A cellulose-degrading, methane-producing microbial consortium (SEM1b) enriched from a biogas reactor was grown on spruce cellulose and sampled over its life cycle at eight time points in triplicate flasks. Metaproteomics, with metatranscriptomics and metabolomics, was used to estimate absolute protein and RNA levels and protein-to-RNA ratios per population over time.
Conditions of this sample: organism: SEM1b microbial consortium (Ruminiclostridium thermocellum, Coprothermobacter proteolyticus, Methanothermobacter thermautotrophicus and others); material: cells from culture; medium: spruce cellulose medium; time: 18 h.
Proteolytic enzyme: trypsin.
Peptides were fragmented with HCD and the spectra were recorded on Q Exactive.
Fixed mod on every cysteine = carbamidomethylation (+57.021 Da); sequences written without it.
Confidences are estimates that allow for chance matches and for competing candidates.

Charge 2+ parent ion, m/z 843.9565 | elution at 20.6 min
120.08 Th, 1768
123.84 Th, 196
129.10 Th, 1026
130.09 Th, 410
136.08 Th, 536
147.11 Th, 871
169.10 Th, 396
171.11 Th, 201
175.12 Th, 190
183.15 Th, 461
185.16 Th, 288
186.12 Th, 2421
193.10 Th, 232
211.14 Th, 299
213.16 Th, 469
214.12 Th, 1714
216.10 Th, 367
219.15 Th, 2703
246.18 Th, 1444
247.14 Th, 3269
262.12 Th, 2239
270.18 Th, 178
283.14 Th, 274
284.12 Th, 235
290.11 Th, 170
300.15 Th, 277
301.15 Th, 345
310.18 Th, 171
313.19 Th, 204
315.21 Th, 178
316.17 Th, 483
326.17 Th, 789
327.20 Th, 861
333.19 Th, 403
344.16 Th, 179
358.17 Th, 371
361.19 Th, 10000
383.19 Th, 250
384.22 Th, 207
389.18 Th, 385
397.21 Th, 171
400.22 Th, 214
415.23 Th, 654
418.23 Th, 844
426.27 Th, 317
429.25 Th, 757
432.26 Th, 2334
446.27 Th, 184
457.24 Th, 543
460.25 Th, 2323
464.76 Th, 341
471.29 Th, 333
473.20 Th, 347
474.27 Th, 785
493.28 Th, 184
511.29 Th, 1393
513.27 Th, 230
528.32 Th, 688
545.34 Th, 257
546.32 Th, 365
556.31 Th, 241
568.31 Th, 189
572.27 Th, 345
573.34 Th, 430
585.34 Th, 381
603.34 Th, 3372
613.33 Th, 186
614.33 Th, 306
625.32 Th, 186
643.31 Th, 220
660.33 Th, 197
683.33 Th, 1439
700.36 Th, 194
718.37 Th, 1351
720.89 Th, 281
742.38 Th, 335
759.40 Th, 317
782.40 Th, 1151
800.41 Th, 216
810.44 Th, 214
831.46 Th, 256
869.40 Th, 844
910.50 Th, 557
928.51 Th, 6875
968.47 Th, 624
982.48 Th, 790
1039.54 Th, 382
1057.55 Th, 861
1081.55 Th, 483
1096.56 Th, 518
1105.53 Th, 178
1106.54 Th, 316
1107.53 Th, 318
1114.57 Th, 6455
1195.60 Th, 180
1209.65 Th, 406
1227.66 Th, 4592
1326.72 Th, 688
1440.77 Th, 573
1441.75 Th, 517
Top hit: VFNVLGEPIDGKGDVK, near certain
Molecular formula: C76H123N19O24 | Mass error: -0.2 ppm | Cleavages seen: 13 of 15 | Source protein: ATP synthase subunit beta (atpD, A3DIM9) | Position in protein: 91-106 | Stretches of unproven order: V1-F2, G13-D14
Peak labels:
147.11,y1
246.18,y2
418.23,y4
546.32,y5
603.34,y6
718.37,y7
831.46,y8
928.51,y9
464.76,y9(2+)
1057.55,y10
1114.57,y11
1227.66,y12
614.33,y12(2+)
1440.77,y14
720.89,y14(2+)
247.14,b2
361.19,b3
460.25,b4
573.34,b5
759.40,b7
129.10,y1-18
130.09,y1-17
400.22,y4-18
528.32,y5-18
585.34,y6-18
700.36,y7-18
910.50,y9-18
1039.54,y10-18
1096.56,y11-18
1209.65,y12-18
344.16,b3-17
556.31,b5-17
613.33,b6-17
742.38,b7-17
219.15,a2
333.19,a3
432.26,a4
545.34,a5
171.11,internal LG
183.15,internal PI-28
185.16,internal VL-28
186.12,internal GK
211.14,internal PI
213.16,internal VL
214.12,internal NV
262.12,internal FN
270.18,internal VLG
284.12,internal GEP
300.15,internal LGE
301.15,internal DGK
326.17,internal PID
327.20,internal NVL
358.17,internal DGKG
383.19,internal PIDG
384.22,internal NVLG
397.21,internal LGEP
474.27,internal FNVL
511.29,internal PIDGK
568.31,internal PIDGKG
120.08,imm. F